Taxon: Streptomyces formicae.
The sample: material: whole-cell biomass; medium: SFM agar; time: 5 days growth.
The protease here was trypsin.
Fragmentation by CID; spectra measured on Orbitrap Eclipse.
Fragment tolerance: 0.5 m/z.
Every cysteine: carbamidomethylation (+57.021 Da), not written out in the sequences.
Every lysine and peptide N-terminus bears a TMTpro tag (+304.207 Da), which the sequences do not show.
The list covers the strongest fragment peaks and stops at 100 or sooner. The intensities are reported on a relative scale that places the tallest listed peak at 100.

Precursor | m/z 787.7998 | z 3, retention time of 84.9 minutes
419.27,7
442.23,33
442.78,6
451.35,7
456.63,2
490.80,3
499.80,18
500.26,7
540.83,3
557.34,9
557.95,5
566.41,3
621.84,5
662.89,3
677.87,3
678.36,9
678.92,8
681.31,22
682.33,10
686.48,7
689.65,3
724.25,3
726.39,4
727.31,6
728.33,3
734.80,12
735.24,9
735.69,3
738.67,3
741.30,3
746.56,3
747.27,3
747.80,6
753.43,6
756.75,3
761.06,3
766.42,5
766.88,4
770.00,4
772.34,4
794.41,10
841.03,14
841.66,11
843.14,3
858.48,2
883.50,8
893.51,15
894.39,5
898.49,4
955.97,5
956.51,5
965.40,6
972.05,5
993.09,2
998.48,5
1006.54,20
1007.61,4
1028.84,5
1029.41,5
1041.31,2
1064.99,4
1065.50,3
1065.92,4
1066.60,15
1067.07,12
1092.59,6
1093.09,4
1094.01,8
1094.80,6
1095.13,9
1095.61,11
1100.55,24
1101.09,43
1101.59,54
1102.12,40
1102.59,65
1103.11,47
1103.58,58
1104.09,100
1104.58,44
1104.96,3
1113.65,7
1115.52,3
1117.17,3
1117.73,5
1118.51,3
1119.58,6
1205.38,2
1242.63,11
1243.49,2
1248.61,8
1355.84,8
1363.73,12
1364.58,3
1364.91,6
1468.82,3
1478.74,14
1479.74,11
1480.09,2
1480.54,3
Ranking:
1. NFDLVILEDDKK (0.99)
Modified residues: only the fixed ones
Mass error: +0.1 ppm
Bonds covered: 11 of 11
Protein: L-proline glycine betaine binding ABC transporter protein ProX (KY5_4464, A0A291QCY5)
Residues: 237-248
Protein's organism: Streptomyces formicae
Neutral mass: 2360.378 Da
Residues the ladder does not order: none
Matched peaks:
m/z 419.27: b1
m/z 442.23: y2++
m/z 451.35: y1
m/z 499.80: y3++
m/z 557.34: y4++
m/z 566.41: b2
m/z 678.36: y6++
m/z 681.31: b3
m/z 734.80: y7++
m/z 794.41: b4
m/z 841.03: y9++
m/z 883.50: y2
m/z 893.51: b5
m/z 894.39: b5 iso1
m/z 898.49: y10++
m/z 955.97: b11++
m/z 972.05: y11++
m/z 1006.54: b6
m/z 1007.61: b6 iso1
m/z 1095.61: y4-H2O
m/z 1101.59: b7-H2O
m/z 1113.65: y4
m/z 1119.58: b7
m/z 1242.63: y5
m/z 1243.49: y5 iso1
m/z 1248.61: b8
m/z 1355.84: y6
m/z 1363.73: b9
m/z 1364.58: b9 iso1
m/z 1468.82: y7
m/z 1478.74: b10
m/z 1479.74: b10 iso1